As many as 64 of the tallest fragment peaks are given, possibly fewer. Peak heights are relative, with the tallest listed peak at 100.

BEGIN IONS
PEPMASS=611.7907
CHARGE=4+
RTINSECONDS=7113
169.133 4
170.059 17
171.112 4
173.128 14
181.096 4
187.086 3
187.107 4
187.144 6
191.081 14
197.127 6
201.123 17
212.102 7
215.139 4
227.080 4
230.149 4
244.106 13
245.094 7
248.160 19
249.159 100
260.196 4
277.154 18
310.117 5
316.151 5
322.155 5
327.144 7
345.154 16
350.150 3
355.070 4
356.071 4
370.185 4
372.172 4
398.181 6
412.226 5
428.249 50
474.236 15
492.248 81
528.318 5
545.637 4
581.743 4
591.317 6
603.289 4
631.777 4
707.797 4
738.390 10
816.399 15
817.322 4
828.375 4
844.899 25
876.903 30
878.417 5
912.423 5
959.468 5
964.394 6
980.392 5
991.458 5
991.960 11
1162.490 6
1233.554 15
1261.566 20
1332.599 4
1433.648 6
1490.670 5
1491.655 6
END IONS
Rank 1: LYWGTAPTGRPHC(+45.99)GYFVPM(+15.99)TK [good, 90%]
Mods: methylthio (MMTS) blocking on C13 and oxidation on M19
Calculated monoisotopic mass: 2443.1275 Da
Precursor error: +2.5 ppm
Explained intensity: 63%
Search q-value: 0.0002
Protein: Tyrosine--tRNA ligase, cytoplasmic (TYS1, P36421)
Precursor neutral mass: 2443.134 Da
Residues whose order the peaks leave open: L1-Y2, G4-T5, T8-Y15, P18-M19, T20-K21
Peak labels:
* 248.16 = y_2
* 492.25 = y_4
* 591.32 = y_5
* 738.39 = y_6
* 828.38 = y_14^2+
* 876.90 = y_15^2+
* 912.42 = y_16^2+
* 991.46 = y_18^2+
* 277.15 = b_2
* 230.15 = y_2-H2O
* 428.25 = y_4-CH4SO
* 474.24 = y_4-H2O
* 844.90 = y_15-CH4SO^2+
* 603.29 = b_5-H2O
* 249.16 = a_2
* 169.13 = internal VP-CO
* 197.13 = internal VP
* 244.11 = internal WG
* 245.09 = internal PM(+15.99)
* 322.16 = internal YW-CO
* 327.14 = internal WGT-H2O
* 345.15 = internal WGT
* 350.15 = internal YW
* 991.96 = y_18^2+ M+1

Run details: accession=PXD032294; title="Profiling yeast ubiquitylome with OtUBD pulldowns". Sample origin: Saccharomyces cerevisiae. Sample details: material: whole cell lysate, affinity pulldown eluate; medium: YPD; time: mid-exponential phase. The enzyme used for digestion was trypsin. Mass spectrometer used: Q Exactive.